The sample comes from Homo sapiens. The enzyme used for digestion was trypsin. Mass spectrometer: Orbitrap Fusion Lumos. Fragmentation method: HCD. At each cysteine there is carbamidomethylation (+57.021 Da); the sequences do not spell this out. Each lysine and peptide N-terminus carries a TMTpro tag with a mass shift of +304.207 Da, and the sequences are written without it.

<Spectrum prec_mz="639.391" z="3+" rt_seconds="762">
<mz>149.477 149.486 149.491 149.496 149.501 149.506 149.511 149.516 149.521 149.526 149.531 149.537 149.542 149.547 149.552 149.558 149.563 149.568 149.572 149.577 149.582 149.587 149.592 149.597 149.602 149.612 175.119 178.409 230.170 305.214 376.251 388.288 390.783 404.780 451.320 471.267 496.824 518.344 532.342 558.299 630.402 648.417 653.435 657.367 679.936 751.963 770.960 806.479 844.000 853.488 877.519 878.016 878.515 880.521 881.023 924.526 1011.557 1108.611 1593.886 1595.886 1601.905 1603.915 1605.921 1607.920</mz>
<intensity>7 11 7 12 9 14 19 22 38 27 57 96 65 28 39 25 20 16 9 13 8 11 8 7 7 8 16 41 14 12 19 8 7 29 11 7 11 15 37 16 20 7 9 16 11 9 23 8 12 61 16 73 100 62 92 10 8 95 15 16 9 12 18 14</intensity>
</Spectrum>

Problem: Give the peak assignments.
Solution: 175.119: y1, 305.214: intact tag, 376.251: b1, 404.780: b2++, 471.267: y5, 496.824: b4++, 532.342: b5++, 558.299: y6, 630.402: b7++, 657.367: y7, 679.936: b8++, 751.963: b10++, 770.960: y13++, 853.488: y9, 924.526: y10, 1011.557: y11, 1108.611: y12

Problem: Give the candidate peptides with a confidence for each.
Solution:
#1 AKPSAPVVSGPAAR (0.99)

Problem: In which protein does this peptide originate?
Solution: Tyrosine-protein phosphatase non-receptor type substrate 1 (SIRPA, P78324), residues 146 to 159; the same sequence is also encoded elsewhere (other genes: 1).

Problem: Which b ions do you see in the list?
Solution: b1, b2, b4, b5, b7, b8 and b10.

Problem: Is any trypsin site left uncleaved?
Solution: There are none.

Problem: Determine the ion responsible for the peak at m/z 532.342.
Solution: The ion observed at m/z 532.342 is b5++. It represents the first 5 residues (AKPSA), charge 2+.